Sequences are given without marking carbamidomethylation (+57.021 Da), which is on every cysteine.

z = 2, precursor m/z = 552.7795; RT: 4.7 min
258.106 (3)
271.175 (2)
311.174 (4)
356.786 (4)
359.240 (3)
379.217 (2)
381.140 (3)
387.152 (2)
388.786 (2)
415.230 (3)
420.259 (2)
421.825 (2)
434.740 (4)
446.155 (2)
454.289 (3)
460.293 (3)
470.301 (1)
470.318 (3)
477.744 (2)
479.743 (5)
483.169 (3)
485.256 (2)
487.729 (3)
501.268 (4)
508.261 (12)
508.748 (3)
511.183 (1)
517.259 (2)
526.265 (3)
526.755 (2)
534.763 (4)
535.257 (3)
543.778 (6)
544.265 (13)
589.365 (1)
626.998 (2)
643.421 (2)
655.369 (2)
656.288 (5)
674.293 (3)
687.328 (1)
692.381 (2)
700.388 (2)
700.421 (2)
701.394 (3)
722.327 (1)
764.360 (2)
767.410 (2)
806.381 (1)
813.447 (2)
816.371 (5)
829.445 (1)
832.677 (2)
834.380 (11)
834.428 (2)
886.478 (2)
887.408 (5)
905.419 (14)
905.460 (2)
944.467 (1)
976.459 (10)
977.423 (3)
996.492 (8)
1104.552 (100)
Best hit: KAAAKTEEGEA (secure, 99%)
PTMs: none
Calculated mass: 1103.5459 Da
Precursor mass error: -1.3 ppm
Bonds covered: 8 of 10
From protein: Large ribosomal subunit protein bL21 (rplU, Q9ABB2)
Protein positions: 161-171
Stretches of unproven order: A4-K5, T6-E7
Labelled peaks:
258.106	y3-H2O
271.175	b3
387.152	y4-H2O
415.230	b8^2
470.301	b5
508.261	b10^2
543.778	precursor-H2O^2
544.265	precursor-NH3^2
700.388	b7
816.371	y8-H2O
829.445	b8
834.380	y8
886.478	b9
887.408	y9-H2O
905.419	y9
976.459	y10
1104.552	precursor

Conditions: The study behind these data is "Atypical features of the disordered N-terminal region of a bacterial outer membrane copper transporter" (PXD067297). The sample originates from Caulobacter vibrioides NA1000. Recorded for this sample: strain: NA1000; medium: PYE. For digestion, trypsin was used. Spectra from timsTOF Pro.